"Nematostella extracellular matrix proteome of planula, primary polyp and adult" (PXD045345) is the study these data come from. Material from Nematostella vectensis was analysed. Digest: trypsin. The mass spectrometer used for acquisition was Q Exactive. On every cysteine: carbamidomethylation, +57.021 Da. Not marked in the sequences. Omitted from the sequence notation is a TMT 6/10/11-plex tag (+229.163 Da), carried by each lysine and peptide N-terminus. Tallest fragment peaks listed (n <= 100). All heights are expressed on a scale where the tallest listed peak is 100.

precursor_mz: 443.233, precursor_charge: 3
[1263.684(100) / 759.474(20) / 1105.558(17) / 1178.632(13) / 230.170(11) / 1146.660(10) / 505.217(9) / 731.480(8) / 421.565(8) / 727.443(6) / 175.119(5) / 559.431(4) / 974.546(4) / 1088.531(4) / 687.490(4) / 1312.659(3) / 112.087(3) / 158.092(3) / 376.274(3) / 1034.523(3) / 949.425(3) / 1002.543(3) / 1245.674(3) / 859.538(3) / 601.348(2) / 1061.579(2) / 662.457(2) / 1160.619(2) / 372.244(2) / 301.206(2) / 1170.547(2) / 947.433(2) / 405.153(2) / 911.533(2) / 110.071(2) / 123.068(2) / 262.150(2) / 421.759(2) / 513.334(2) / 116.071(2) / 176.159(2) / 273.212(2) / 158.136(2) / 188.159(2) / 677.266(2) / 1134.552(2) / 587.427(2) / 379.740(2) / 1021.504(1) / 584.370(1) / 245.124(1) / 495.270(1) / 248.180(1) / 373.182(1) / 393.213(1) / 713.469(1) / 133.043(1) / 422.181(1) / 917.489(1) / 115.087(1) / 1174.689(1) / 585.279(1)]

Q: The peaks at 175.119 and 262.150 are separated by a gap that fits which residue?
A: The step is 87.031; serine (S) has residue mass 87.032 and matches it.

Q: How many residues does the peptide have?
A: 7 residues in total.

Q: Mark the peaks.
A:
* 112.087 = imm(R-NH3)
* 133.043 = imm(C(cam))
* 158.092 = y1-NH3+
* 175.119 = y1+
* 230.170 = cleaved tag
* 245.124 = y2-NH3+
* 262.150 = y2+
* 405.153 = y3-NH3+
* 422.181 = y3+
* 505.217 = y4-CH4SO+
* 559.431 = a1+
* 587.427 = b1+
* 677.266 = y6-CH4SO+
* 731.480 = a3+
* 759.474 = b3+
* 1002.543 = b5-CH4SO+

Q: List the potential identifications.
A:
1. KGDM(ox)CSR	99%

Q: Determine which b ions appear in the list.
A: b1 and b3.

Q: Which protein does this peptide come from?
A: WAP domain-containing protein (NEMVEDRAFT_v1g113727, A7SCV5), residues 128 to 134.

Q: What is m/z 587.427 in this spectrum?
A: The identity of the m/z 587.427 peak is b1+: the first residue (K), charge 1+.

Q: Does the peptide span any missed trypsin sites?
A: The number of missed sites is 1: after K1.